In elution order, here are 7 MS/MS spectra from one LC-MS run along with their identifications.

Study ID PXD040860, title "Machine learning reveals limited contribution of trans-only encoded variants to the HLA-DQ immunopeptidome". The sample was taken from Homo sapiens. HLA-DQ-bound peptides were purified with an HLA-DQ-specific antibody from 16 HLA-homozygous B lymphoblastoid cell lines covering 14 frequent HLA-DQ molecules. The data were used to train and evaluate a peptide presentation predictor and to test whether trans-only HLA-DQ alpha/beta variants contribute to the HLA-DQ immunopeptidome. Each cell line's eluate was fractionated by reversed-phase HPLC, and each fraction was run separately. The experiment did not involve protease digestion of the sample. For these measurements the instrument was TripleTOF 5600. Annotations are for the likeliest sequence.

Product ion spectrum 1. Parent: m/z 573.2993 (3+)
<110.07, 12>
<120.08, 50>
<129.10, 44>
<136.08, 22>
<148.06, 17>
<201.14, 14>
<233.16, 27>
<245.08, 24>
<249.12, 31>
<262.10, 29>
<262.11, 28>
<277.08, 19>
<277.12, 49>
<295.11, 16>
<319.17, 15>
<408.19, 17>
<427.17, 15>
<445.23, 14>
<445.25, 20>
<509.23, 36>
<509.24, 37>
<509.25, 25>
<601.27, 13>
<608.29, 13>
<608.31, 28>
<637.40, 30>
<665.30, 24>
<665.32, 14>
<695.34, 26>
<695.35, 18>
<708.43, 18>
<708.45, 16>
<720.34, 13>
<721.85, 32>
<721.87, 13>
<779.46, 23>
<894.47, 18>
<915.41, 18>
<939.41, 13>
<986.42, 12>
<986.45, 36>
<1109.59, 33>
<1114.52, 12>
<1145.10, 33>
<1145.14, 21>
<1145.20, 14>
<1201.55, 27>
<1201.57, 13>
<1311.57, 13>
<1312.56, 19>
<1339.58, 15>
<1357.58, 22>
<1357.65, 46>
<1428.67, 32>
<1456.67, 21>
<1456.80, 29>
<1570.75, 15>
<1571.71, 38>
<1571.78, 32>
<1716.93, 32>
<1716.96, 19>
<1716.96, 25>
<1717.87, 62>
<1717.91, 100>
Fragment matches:
mz,ion
509.24,y5
608.31,y6 +V
695.34,y7 +S
939.41,y9 +DE
637.40,b7
708.45,b8 +A
1571.78,b17
Possible peptides:
1. APGKGILAADESVGSM[+15.9949]AK, fairly high, 90%
Molecular formula: C72H124N20O26S | Mass error: +2.6 ppm

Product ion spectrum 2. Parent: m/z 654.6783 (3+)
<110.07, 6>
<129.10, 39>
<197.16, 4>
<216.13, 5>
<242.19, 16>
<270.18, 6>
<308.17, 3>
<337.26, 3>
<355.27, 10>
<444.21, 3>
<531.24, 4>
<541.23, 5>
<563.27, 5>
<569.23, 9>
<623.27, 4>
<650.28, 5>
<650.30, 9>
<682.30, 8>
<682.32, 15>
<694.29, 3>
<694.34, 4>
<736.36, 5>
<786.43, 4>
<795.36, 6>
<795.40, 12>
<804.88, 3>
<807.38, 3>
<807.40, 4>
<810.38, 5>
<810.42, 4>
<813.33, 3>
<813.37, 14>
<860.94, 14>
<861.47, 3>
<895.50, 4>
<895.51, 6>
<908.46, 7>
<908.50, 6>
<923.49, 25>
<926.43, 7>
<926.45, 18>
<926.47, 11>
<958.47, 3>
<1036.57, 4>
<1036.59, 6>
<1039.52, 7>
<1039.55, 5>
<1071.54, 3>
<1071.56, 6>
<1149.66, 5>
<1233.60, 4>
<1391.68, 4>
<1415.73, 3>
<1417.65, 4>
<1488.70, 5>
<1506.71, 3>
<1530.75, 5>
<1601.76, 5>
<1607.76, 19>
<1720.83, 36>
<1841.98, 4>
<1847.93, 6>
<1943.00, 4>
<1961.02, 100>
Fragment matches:
mz,ion
563.27,y5
650.30,y6 +S
813.37,y7 +Y
926.45,y8 +L
1039.52,y9 +I
1233.60,y11 +GH
1391.68,y13 +SA
1506.71,y14 +D
1607.76,y15 +T
1720.83,y16 +I
860.94,y16^2
242.19,b2 +LK
355.27,b3 +I
786.43,b8
923.49,b9 +H
1036.57,b10 +I
1149.66,b11 +L
795.36,y7-H2O
1488.70,y14-H2O
337.26,b3-H2O
895.50,a9
308.17,internal GHI
444.21,internal KEDA
110.07,imm. H
Possible peptides:
1. LKITDSAGHILYSKEDAT, high, 99%
Molecular formula: C86H140N22O30 | Mass error: +1.3 ppm

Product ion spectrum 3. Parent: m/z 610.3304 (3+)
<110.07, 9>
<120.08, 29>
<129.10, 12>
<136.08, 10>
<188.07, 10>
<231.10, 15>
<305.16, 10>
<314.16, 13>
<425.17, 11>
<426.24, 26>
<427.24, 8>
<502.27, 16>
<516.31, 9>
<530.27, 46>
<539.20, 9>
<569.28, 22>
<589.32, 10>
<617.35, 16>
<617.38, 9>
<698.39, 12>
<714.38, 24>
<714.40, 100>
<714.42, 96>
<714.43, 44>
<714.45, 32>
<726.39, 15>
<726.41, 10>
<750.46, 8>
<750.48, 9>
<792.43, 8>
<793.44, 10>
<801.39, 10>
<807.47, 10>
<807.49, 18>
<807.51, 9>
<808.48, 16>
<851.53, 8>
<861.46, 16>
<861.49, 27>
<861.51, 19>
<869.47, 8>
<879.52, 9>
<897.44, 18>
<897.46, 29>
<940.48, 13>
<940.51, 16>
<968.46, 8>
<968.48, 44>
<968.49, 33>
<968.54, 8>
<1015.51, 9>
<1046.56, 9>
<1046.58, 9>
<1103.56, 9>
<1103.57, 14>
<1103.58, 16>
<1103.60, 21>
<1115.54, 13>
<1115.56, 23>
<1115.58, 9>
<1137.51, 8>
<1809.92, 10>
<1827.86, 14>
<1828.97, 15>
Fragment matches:
mz,ion
516.31,y4
617.35,y5 +T
714.42,y6 +P
861.49,y7 +F
1046.56,y10 +GGA
1103.58,y11 +G
136.08,b3^2 +GRG
530.27,b6 +STA
314.16,b7^2 +P
726.39,b8 +V
897.46,b11 +GGG
968.49,b12 +A
1115.56,b13 +F
305.16,b7-H2O^2
502.27,a6
698.39,a8
1828.97,parent
120.08,imm. F
Possible peptides:
1. GRGSTAPVGGGAFPTIVER, high, 99%
Molecular formula: C79H129N25O25 | Mass error: +5.6 ppm

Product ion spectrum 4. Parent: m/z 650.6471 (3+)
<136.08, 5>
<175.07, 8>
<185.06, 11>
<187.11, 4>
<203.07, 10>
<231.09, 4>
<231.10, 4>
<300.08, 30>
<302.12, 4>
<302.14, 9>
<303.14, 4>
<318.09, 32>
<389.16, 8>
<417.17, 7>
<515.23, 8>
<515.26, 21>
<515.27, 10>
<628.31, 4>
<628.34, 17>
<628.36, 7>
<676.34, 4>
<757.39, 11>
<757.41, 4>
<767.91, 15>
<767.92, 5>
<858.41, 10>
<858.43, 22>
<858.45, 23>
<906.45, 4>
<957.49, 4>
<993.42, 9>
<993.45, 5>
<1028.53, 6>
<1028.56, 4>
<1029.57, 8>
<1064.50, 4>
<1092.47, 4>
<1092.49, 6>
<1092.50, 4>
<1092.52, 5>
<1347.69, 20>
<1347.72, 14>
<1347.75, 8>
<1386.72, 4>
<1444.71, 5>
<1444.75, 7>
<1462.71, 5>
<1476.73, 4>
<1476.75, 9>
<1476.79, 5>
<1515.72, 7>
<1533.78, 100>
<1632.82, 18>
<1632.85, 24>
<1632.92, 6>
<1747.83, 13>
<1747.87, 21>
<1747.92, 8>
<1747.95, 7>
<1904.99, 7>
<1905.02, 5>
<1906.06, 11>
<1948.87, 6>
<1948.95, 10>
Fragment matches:
mz,ion
302.14,y3 +PDA
515.26,y5 +GR
628.34,y6 +L
757.39,y7 +E
858.43,y8 +T
957.49,y9 +V
1028.53,y10 +A
1347.69,y12 +YR
1476.75,y13 +E
1533.78,y14 +G
1632.85,y15 +V
1747.87,y16 +D
203.07,b2 +DS
318.09,b3 +D
417.17,b4 +V
993.42,b9
1092.50,b10 +V
185.06,b2-H2O
300.08,b3-H2O
175.07,a2
1064.50,a10
136.08,imm. Y
Possible peptides:
1. DSDVGEYRAVTELGRPDA, high, 99%
Molecular formula: C81H128N24O32 | Mass error: +3.5 ppm

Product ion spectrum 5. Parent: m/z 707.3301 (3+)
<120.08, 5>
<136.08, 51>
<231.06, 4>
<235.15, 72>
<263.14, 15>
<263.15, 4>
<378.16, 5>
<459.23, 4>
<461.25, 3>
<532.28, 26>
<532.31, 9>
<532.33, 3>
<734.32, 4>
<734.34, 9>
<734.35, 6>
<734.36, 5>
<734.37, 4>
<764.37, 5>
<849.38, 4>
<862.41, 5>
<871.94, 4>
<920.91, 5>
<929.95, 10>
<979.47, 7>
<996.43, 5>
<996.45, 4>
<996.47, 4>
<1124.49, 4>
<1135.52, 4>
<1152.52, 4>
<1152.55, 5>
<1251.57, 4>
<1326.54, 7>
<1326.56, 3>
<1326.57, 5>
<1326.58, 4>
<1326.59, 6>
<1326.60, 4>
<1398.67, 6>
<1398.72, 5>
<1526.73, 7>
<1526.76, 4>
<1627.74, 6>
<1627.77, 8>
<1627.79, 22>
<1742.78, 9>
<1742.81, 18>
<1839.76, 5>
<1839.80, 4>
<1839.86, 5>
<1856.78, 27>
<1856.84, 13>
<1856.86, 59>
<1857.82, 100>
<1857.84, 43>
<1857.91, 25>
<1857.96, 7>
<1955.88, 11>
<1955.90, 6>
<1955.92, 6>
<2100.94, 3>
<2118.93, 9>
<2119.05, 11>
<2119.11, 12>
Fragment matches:
mz,ion
461.25,y4
532.28,y5 +A
734.35,y7 +SD
849.38,y8 +D
996.43,y9 +F
1152.55,y10 +R
1398.67,y12 +FV
1526.73,y13 +Q
1627.79,y14 +T
1742.81,y15 +D
1857.84,y16 +D
263.14,b2 +YV
378.16,b3 +D
1135.52,y10-NH3
1839.80,y16-H2O
920.91,y16-NH3^2
235.15,a2
231.06,internal DD
120.08,imm. F
136.08,imm. Y
Possible peptides:
1. YVDDTQFVRFDSDAASQR, high, 99%
Molecular formula: C91H134N26O33 | Mass error: +3.7 ppm

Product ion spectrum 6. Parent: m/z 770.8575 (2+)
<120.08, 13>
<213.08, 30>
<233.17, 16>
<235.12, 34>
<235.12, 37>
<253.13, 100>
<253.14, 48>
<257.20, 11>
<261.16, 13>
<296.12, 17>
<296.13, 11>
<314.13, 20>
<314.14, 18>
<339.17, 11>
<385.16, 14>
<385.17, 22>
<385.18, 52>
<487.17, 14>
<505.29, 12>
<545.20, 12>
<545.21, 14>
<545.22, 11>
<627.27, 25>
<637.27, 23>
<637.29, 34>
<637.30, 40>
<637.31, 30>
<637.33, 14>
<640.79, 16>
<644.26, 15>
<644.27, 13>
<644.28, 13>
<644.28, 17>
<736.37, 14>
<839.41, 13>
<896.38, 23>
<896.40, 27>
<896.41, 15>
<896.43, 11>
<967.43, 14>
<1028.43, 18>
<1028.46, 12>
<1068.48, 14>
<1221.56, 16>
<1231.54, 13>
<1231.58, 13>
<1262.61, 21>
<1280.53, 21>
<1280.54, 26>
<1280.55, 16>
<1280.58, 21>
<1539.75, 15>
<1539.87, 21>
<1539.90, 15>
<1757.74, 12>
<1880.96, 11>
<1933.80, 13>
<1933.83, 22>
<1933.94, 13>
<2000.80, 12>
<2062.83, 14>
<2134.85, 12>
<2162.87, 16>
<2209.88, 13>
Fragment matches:
mz,ion
253.13,y2 +PH
637.30,y6
736.37,y7 +V
896.40,y9 +GC
967.43,y10 +A
1068.48,y11 +T
1280.55,y13 +PD
640.79,y13^2
261.16,b2 +LF
233.17,a2
296.12,internal PDT-H2O
314.14,internal PDT
545.20,internal PDTAGC
Possible peptides:
1. LFPDTAGCVPATDPH, high, 99%
Molecular formula: C68H101N17O22S | Mass error: -1.5 ppm

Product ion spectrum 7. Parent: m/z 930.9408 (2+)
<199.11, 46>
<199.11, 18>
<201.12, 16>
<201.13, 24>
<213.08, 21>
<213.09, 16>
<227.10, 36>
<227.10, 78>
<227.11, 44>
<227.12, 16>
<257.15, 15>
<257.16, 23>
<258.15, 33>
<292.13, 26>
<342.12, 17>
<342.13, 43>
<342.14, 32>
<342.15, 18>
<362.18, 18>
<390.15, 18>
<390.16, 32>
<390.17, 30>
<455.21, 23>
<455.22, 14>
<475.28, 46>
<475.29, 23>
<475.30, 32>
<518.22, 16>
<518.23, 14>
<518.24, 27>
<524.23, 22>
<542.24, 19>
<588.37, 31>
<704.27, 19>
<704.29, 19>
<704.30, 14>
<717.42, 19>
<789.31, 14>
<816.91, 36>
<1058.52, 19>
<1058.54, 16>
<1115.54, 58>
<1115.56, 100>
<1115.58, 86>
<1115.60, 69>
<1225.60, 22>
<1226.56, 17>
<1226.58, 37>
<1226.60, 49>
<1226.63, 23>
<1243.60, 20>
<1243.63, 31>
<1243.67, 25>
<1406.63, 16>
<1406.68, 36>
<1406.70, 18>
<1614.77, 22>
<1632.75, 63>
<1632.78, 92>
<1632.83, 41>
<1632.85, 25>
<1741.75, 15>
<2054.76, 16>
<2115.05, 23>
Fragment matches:
mz,ion
475.29,y4
588.37,y5 +I
717.42,y6 +E
1058.54,y9 +EPD
1115.56,y10 +G
1243.63,y11 +Q
1406.68,y12 +Y
1632.78,y14 +PE
816.91,y14^2
455.22,b4
257.16,y2-H2O
258.15,y2-NH3
1225.60,y11-H2O
1226.58,y11-NH3
1614.77,y14-H2O
201.13,a2
342.13,internal EPD
518.22,internal PEYQ
704.29,internal PEYQGE
Possible peptides:
1. DLPEYQGEPDEISIQK, high, 99%
Molecular formula: C81H125N19O31 | Mass error: -6.4 ppm